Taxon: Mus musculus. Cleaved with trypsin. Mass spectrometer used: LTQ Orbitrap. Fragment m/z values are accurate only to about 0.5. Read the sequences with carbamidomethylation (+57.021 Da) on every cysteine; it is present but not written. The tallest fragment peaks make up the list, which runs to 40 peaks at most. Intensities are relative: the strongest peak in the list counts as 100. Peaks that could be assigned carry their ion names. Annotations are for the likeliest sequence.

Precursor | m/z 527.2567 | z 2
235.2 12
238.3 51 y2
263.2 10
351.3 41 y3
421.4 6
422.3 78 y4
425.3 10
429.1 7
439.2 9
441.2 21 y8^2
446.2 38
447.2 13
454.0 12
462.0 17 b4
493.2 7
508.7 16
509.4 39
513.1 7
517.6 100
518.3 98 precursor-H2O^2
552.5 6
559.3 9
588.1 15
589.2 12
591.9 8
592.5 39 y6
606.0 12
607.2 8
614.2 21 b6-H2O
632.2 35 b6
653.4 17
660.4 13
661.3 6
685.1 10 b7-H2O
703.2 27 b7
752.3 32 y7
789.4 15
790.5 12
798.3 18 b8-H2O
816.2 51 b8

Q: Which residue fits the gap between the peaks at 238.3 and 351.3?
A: The residue mass of leucine or isoleucine (L/I) is 113.1, which matches the gap of 113.0.

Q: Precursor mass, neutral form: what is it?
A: 1052.499 Da, which is the difference m/z − 1.00728 multiplied by 2.

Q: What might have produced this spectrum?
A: GDECGLALGR[Label:13C(6)] - confident, 99%

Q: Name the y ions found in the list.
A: y2, y3, y4, y6, y7 and y8.

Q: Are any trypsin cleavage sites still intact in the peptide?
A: No, none.

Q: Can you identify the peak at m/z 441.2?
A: The peak at m/z 441.2 is y8^2: the last 8 residues (ECGLALGR), charge 2+.